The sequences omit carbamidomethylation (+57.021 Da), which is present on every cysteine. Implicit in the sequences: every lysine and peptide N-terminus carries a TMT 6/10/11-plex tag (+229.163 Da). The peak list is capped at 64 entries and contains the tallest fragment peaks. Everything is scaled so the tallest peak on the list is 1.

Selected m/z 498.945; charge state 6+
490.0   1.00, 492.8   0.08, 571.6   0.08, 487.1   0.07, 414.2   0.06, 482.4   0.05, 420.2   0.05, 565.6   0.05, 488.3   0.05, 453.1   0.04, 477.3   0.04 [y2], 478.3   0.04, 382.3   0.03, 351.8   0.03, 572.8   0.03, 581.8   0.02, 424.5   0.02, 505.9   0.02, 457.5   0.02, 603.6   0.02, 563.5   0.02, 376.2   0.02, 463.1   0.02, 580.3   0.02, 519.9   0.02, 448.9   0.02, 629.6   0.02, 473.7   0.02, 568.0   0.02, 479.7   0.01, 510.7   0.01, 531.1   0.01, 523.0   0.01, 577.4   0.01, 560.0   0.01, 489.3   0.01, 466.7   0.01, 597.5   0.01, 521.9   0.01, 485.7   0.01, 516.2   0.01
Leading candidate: KETSAPSVQEPTLTETEPQTK
Certainty: strong, 90%
Cleavages seen: 1 of 20; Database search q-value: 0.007; Measured neutral mass: 2987.626 Da; Residues the ladder does not order: K1-Q19, T20-K21

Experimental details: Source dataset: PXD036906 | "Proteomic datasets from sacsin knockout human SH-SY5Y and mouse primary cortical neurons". The sample material stems from Mus musculus. The protease used was trypsin. Fragmented using CID. Fragment tolerance: 0.5 m/z.